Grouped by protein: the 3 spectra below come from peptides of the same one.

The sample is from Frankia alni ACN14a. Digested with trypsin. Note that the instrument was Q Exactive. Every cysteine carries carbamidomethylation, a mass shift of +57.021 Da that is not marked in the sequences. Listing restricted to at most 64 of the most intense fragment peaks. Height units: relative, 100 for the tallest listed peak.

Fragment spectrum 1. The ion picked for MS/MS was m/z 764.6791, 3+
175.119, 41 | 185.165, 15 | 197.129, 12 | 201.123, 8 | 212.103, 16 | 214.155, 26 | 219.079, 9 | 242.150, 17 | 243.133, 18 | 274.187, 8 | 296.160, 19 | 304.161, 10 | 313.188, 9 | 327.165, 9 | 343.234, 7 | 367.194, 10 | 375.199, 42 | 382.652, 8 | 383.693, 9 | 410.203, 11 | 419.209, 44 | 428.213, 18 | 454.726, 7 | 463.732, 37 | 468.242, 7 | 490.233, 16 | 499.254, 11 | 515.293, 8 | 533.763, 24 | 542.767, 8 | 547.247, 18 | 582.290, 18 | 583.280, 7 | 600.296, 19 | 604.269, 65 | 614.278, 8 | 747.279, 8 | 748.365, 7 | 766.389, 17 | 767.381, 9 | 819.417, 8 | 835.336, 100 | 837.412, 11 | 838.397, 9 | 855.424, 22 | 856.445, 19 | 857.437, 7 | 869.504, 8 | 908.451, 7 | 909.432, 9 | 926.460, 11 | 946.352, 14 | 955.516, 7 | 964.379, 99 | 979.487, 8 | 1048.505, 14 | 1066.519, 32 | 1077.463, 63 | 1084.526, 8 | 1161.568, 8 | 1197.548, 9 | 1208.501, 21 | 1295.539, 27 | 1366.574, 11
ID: QIAATDPSAAASMLEACGGDAER
Estimated probability: 99%
Peak labels: 175.119 = y1 | 214.155 = a2 | 219.079 = SM internal | 242.150 = b2 | 243.133 = LE internal | 296.160 = b3-NH3 | 304.161 = y2 | 313.188 = b3 | 327.165 = PSAA internal | 367.194 = b4-NH3 | 375.199 = y3 | 382.652 = y7++ | 468.242 = b5-NH3 | 547.247 = y5 | 582.290 = b6-H2O | 600.296 = b6 | 604.269 = y6 | 747.279 = y7-NH3 | 835.336 = y8 | 837.412 = b9-H2O | 838.397 = b9-NH3 | 855.424 = b9 | 908.451 = b10-H2O | 909.432 = b10-NH3 | 926.460 = b10 | 964.379 = y9 | 979.487 = b11-H2O | 1066.519 = b12-H2O | 1077.463 = y10 | 1084.526 = b12 | 1197.548 = b13-H2O | 1208.501 = y11 | 1295.539 = y12 | 1366.574 = y13

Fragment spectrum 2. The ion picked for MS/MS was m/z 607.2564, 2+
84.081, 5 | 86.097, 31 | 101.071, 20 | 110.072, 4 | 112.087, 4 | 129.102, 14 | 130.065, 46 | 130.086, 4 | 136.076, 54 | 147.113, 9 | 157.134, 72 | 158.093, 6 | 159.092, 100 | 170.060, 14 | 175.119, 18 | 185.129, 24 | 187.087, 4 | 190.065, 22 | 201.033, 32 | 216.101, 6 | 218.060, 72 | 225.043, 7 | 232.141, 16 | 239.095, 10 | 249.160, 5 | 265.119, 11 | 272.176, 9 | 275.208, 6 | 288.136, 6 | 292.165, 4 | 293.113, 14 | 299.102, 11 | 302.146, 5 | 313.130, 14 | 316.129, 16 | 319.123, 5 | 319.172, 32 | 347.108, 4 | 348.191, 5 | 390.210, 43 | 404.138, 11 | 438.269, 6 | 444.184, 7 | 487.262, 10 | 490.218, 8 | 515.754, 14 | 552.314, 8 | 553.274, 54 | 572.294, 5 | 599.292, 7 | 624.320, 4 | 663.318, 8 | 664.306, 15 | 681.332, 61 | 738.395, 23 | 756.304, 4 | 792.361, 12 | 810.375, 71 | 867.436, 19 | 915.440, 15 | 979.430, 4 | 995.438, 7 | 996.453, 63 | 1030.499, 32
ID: GCWEQYASGR
Estimated probability: 99%
Peak labels: 101.071 = imm. Q | 112.087 = imm. R-NH3 | 136.076 = imm. Y | 158.093 = y1-NH3 | 159.092 = imm. W | 175.119 = y1 | 190.065 = a2 | 218.060 = b2 | 232.141 = y2 | 288.136 = WE-CO internal | 302.146 = y3-NH3 | 316.129 = WE internal | 319.172 = y3 | 390.210 = y4 | 404.138 = b3 | 444.184 = WEQ internal | 490.218 = y8-NH3++ | 553.274 = y5 | 663.318 = y6-H2O | 664.306 = y6-NH3 | 681.332 = y6 | 792.361 = y7-H2O | 810.375 = y7 | 979.430 = y8-NH3 | 996.453 = y8
Probably co-isolated: ALYEWNYKK/2 at m/z 607.81, with 147.113 = y1 | 185.129 = b2 | 275.208 = y2 | 348.191 = b3 | 438.269 = y3 | 552.314 = y4 | 738.395 = y5 | 867.436 = y6 | 1030.499 = y7

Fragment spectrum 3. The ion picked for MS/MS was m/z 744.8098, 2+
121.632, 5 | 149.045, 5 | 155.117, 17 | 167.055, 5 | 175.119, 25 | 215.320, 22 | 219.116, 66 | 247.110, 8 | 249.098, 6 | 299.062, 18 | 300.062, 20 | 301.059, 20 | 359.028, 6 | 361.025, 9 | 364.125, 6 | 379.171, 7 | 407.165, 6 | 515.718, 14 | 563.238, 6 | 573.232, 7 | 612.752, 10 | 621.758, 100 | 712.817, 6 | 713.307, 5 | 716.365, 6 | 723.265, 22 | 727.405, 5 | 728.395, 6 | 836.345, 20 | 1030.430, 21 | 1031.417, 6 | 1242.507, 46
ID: M(ox)VPDGHLCGCGNR
Estimated probability: 99%
Peak labels: 175.119 = y1 | 219.116 = a2 | 247.110 = b2 | 407.165 = PDGH internal | 515.718 = y9++ | 563.238 = y5 | 573.232 = y10++ | 612.752 = y11-H2O++ | 621.758 = y11++ | 723.265 = y6 | 836.345 = y7 | 1030.430 = y9 | 1242.507 = y11

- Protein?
  Glucokinase (FRAAL5091, Q0RFL1).

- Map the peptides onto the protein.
  MVPDGHLCGCGNR (155-167), GCWEQYASGR (168-177), QIAATDPSAAASMLEACGGDAER (185-207).

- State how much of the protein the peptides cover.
  46/307 residues (15%).